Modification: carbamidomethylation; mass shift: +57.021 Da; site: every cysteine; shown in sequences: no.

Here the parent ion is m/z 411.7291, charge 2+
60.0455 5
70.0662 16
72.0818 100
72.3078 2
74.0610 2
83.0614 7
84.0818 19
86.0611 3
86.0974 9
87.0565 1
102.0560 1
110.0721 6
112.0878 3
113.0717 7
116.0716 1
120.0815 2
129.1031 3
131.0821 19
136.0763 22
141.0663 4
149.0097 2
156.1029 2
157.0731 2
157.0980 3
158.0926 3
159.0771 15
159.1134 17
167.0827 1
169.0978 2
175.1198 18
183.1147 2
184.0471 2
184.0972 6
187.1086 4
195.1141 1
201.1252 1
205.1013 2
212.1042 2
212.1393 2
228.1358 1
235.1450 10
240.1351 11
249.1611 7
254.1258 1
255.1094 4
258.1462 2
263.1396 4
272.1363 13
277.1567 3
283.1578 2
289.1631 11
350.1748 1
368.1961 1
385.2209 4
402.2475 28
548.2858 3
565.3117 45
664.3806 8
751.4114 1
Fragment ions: y1 175.1198, y2 289.1631, y3 402.2475, y4 565.3117, y4++ 283.1578, y5 664.3806, y6 751.4114, b2 159.0771, b3 258.1462, y1-NH3 158.0926, y2-NH3 272.1363, y3-NH3 385.2209, y4-NH3 548.2858, b2-H2O 141.0663, b3-H2O 240.1351, a2 131.0821, internal-SV-CO 159.1134, internal-SV-H2O 169.0978, internal-SV 187.1086, internal-IN 228.1358, internal-VY-CO 235.1450, internal-YI-CO 249.1611, internal-VY 263.1396, internal-YI 277.1567, internal-SVY 350.1748, Imm-S 60.0455, Imm-V 72.0818, Imm-L/I 86.0974, Imm-N 87.0565, Imm-R-NH3 112.0878, Imm-Y 136.0763
Potential peptides:
1) ASVYINR: confident
Monoisotopic mass: 821.4396 Da
Precursor mass error: +5.0 ppm
Neutral mass: 821.444 Da
Stretches of unproven order: none

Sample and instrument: Species listed for the study: Candidatus Kuenenia stuttgartensis and Candidatus Brocadia sapporoensis. Conditions of this sample: material: enrichment culture biomass. For digestion, trypsin was used. The mass spectrometer used was Q Exactive, with HCD as the fragmentation method.